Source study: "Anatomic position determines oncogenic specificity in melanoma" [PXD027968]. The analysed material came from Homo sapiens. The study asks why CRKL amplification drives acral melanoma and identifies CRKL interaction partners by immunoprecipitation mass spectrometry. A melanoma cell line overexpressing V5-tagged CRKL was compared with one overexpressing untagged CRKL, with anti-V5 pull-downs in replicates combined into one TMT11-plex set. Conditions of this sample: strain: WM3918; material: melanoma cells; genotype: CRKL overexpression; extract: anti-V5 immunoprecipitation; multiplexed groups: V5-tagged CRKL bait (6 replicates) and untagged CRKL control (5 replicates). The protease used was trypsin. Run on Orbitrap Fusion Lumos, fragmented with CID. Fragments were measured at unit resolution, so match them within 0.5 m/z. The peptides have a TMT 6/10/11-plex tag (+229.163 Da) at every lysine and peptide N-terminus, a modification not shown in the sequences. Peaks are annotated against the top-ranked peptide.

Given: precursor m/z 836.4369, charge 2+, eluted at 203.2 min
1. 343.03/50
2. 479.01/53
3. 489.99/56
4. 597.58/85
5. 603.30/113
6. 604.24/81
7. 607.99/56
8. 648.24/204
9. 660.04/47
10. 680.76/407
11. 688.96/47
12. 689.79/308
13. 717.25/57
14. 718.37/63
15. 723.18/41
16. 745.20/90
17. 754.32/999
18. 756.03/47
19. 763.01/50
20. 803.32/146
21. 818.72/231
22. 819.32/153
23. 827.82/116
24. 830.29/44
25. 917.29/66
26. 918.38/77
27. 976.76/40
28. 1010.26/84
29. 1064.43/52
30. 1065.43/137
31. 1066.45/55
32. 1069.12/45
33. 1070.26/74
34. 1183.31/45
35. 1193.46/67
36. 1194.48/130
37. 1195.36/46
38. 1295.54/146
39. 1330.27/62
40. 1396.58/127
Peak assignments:
- 479.01: y4
- 607.99: y5
- 1069.12: y10
- 343.03: b1
- 489.99: b2
- 603.30: b3
- 717.25: b5
- 830.29: b6
- 917.29: b7
- 1064.43: b8
- 1193.46: b9
Possible peptides:
  LFIGGLSFETTEE, probability 90%
Modifications: only the fixed ones
Precursor mass error: -0.8 ppm
Matched intensity: 14%
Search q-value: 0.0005
Protein: Heterogeneous nuclear ribonucleoproteins A2/B1 (HNRNPA2B1, P22626)
Residues: 23-35
Observed mass: 1670.859 Da
Termini: one end was not made by the enzyme